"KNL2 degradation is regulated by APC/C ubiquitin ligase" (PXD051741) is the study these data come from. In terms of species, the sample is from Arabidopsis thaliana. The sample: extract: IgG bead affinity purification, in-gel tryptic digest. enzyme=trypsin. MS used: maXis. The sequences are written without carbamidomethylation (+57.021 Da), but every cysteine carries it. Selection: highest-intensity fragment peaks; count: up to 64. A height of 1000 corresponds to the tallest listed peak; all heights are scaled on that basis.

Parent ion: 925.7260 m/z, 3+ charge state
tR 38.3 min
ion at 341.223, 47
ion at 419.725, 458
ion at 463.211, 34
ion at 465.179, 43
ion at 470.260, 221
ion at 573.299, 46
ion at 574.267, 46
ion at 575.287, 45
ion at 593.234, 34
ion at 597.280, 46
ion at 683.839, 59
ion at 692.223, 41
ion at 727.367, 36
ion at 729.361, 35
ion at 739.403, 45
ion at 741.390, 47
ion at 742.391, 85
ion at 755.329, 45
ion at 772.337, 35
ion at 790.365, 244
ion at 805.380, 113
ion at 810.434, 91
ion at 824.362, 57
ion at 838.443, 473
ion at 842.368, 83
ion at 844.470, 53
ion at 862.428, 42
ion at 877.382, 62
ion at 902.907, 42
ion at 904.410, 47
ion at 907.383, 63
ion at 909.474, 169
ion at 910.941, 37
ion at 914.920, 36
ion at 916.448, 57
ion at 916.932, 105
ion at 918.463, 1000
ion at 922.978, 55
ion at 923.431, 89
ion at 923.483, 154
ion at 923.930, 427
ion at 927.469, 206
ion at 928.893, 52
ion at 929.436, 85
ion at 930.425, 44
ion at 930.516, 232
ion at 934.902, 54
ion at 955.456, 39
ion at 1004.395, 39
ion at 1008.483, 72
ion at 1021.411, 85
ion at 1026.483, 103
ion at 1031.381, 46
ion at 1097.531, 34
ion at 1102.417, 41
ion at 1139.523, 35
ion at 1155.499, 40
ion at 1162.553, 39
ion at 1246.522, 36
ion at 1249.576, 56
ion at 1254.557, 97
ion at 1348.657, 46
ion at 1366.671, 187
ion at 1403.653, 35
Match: (ac)-MYQGAGGEAGGPGASGMDDDAPPASGGAGPK (0.40); or something else (0.60)
Observed mass: 2774.156 Da
Peaks accounted for: y10++ at 419.73, b3 at 465.18, y7 at 573.30, b5 at 593.23, y9 at 741.39, y10 at 838.44, y11 at 909.47, y22++ at 934.90, b11-NH3 at 1004.40, b11 at 1021.41, y13 at 1139.52, b14 at 1246.52, y14 at 1254.56